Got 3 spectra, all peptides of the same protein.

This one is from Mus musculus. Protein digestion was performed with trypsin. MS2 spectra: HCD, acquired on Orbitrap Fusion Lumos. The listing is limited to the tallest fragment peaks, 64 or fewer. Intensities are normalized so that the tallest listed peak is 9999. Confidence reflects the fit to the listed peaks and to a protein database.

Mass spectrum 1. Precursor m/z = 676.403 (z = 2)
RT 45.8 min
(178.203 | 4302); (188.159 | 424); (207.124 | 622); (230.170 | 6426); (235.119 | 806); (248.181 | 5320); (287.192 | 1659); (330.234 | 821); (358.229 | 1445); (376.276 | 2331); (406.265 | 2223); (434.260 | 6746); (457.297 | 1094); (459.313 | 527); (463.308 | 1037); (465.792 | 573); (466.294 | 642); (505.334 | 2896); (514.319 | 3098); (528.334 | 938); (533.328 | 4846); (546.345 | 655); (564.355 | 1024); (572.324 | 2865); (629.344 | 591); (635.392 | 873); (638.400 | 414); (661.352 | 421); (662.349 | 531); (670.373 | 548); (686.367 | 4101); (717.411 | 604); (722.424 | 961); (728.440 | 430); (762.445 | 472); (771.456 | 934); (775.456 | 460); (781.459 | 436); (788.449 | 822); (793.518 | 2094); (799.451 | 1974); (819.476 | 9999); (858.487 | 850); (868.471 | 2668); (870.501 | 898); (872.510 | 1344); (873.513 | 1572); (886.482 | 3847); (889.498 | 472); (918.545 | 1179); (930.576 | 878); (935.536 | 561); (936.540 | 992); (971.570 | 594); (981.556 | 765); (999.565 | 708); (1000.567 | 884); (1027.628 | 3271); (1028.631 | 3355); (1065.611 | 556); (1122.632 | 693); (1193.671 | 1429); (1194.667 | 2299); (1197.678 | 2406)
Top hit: [+229.1629]-GFVPSATSK[+229.1629]
Assignment confidence: very high
Other contenders: none close
Fragment annotation:
(178.203 | 4302) ?; (188.159 | 424) ?; (207.124 | 622) ?; (230.170 | 6426) tag ion; (235.119 | 806) ?; (248.181 | 5320) ?; (287.192 | 1659) b1; (330.234 | 821) ?; (358.229 | 1445) ?; (376.276 | 2331) y1; (406.265 | 2223) a2; (434.260 | 6746) b2; (457.297 | 1094) ?; (459.313 | 527) ?; (463.308 | 1037) y2; (465.792 | 573) ?; (466.294 | 642) ?; (505.334 | 2896) a3; (514.319 | 3098) ?; (528.334 | 938) ?; (533.328 | 4846) b3; (546.345 | 655) y3-H2O; (564.355 | 1024) y3; (572.324 | 2865) ?; (629.344 | 591) ?; (635.392 | 873) y4; (638.400 | 414) ?; (661.352 | 421) ?; (662.349 | 531) ?; (670.373 | 548) ?; (686.367 | 4101) ?; (717.411 | 604) b5; (722.424 | 961) y5; (728.440 | 430) ?; (762.445 | 472) ?; (771.456 | 934) ?; (775.456 | 460) ?; (781.459 | 436) ?; (788.449 | 822) b6; (793.518 | 2094) ?; (799.451 | 1974) ?; (819.476 | 9999) y6; (858.487 | 850) ?; (868.471 | 2668) ?; (870.501 | 898) ?; (872.510 | 1344) ?; (873.513 | 1572) ?; (886.482 | 3847) ?; (889.498 | 472) b7; (918.545 | 1179) y7; (930.576 | 878) ?; (935.536 | 561) ?; (936.540 | 992) ?; (971.570 | 594) ?; (981.556 | 765) ?; (999.565 | 708) ?; (1000.567 | 884) ?; (1027.628 | 3271) ?; (1028.631 | 3355) ?; (1065.611 | 556) y8; (1122.632 | 693) ?; (1193.671 | 1429) ?; (1194.667 | 2299) ?; (1197.678 | 2406) ?

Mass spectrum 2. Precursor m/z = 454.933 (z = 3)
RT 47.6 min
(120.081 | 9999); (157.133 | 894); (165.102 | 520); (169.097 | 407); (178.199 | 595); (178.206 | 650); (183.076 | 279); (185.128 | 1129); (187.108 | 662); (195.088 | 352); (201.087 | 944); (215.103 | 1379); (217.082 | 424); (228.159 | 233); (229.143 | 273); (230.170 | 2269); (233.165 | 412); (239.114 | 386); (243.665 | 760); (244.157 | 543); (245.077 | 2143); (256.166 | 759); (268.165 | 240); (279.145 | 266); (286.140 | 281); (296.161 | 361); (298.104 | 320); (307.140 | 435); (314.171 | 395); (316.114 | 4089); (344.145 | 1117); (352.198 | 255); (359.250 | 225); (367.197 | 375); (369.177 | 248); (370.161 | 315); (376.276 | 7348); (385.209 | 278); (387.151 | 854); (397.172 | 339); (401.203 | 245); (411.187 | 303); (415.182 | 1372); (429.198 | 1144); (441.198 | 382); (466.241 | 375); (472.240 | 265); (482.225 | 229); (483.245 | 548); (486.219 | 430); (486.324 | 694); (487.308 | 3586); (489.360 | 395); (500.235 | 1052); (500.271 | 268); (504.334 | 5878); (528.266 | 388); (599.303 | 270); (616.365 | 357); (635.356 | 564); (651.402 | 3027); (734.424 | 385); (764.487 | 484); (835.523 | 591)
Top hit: VDEAIALFQK[+229.1629]
Assignment confidence: very high
Other contenders: none close
Fragment annotation:
(120.081 | 9999) imm(F); (157.133 | 894) int AI-CO; (165.102 | 520) ?; (169.097 | 407) ?; (178.199 | 595) ?; (178.206 | 650) ?; (183.076 | 279) int EA-H2O; (185.128 | 1129) int AI; (187.108 | 662) a2; (195.088 | 352) ?; (201.087 | 944) int EA; (215.103 | 1379) b2; (217.082 | 424) int DE-CO; (228.159 | 233) ?; (229.143 | 273) ?; (230.170 | 2269) tag ion; (233.165 | 412) ?; (239.114 | 386) ?; (243.665 | 760) ?; (244.157 | 543) y2-NH3(2+); (245.077 | 2143) int DE; (256.166 | 759) int AIA; (268.165 | 240) ?; (279.145 | 266) ?; (286.140 | 281) ?; (296.161 | 361) int EAI-H2O; (298.104 | 320) int DEA-H2O; (307.140 | 435) ?; (314.171 | 395) int EAI; (316.114 | 4089) int DEA; (344.145 | 1117) b3; (352.198 | 255) ?; (359.250 | 225) y1-NH3; (367.197 | 375) ?; (369.177 | 248) ?; (370.161 | 315) ?; (376.276 | 7348) y1; (385.209 | 278) int EAIA; (387.151 | 854) ?; (397.172 | 339) b4-H2O; (401.203 | 245) ?; (411.187 | 303) ?; (415.182 | 1372) b4; (429.198 | 1144) int DEAI; (441.198 | 382) ?; (466.241 | 375) ?; (472.240 | 265) ?; (482.225 | 229) ?; (483.245 | 548) ?; (486.219 | 430) ?; (486.324 | 694) y2-H2O; (487.308 | 3586) y2-NH3; (489.360 | 395) ?; (500.235 | 1052) ?; (500.271 | 268) a5; (504.334 | 5878) y2; (528.266 | 388) b5; (599.303 | 270) b6; (616.365 | 357) ?; (635.356 | 564) ?; (651.402 | 3027) y3; (734.424 | 385) ?; (764.487 | 484) y4; (835.523 | 591) y5

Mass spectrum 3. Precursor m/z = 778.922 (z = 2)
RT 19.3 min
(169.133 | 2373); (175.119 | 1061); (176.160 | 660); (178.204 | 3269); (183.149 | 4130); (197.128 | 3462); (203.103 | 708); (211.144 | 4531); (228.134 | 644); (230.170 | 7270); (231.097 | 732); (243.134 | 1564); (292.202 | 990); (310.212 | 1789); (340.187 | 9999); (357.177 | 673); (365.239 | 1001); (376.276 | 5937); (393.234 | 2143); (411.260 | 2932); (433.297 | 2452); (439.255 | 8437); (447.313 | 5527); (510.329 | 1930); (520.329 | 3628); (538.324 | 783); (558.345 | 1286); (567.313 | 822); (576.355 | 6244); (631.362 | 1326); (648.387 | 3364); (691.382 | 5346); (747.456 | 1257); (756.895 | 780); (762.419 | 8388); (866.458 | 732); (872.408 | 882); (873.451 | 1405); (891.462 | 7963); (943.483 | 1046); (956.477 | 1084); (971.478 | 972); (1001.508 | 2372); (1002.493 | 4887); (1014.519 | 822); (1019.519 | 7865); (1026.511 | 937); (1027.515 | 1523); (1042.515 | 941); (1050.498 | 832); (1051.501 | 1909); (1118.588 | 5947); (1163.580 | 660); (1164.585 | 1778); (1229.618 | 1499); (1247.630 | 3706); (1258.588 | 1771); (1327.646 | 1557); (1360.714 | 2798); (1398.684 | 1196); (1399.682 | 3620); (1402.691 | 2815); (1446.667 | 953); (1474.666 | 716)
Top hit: VPLEVQEADEAK[+229.1629]
Assignment confidence: very high
Other contenders: none close
Fragment annotation:
(169.133 | 2373) a2; (175.119 | 1061) ?; (176.160 | 660) ?; (178.204 | 3269) ?; (183.149 | 4130) int PL-CO; (197.128 | 3462) b2; (203.103 | 708) ?; (211.144 | 4531) int PL; (228.134 | 644) int VQ; (230.170 | 7270) tag ion; (231.097 | 732) ?; (243.134 | 1564) int LE; (292.202 | 990) b3-H2O; (310.212 | 1789) b3; (340.187 | 9999) int PLE; (357.177 | 673) int EVQ; (365.239 | 1001) ?; (376.276 | 5937) y1; (393.234 | 2143) ?; (411.260 | 2932) a4; (433.297 | 2452) ?; (439.255 | 8437) b4; (447.313 | 5527) y2; (510.329 | 1930) a5; (520.329 | 3628) ?; (538.324 | 783) b5; (558.345 | 1286) y3-H2O; (567.313 | 822) int PLEVQ; (576.355 | 6244) y3; (631.362 | 1326) ?; (648.387 | 3364) ?; (691.382 | 5346) y4; (747.456 | 1257) ?; (756.895 | 780) ?; (762.419 | 8388) y5; (866.458 | 732) b8; (872.408 | 882) ?; (873.451 | 1405) y6-H2O; (891.462 | 7963) y6; (943.483 | 1046) ?; (956.477 | 1084) ?; (971.478 | 972) ?; (1001.508 | 2372) y7-H2O; (1002.493 | 4887) y7-NH3; (1014.519 | 822) ?; (1019.519 | 7865) y7; (1026.511 | 937) ?; (1027.515 | 1523) ?; (1042.515 | 941) ?; (1050.498 | 832) ?; (1051.501 | 1909) ?; (1118.588 | 5947) y8; (1163.580 | 660) ?; (1164.585 | 1778) ?; (1229.618 | 1499) y9-H2O; (1247.630 | 3706) y9; (1258.588 | 1771) ?; (1327.646 | 1557) ?; (1360.714 | 2798) y10; (1398.684 | 1196) ?; (1399.682 | 3620) ?; (1402.691 | 2815) ?; (1446.667 | 953) ?; (1474.666 | 716) ?

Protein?
Valine--tRNA ligase (Vars1, Q9Z1Q9).

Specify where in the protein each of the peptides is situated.
GFVPSATSK (966-974), VPLEVQEADEAK (1230-1241), VDEAIALFQK (1252-1261).

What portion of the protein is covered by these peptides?
2% coverage, from 31 of 1263 residues.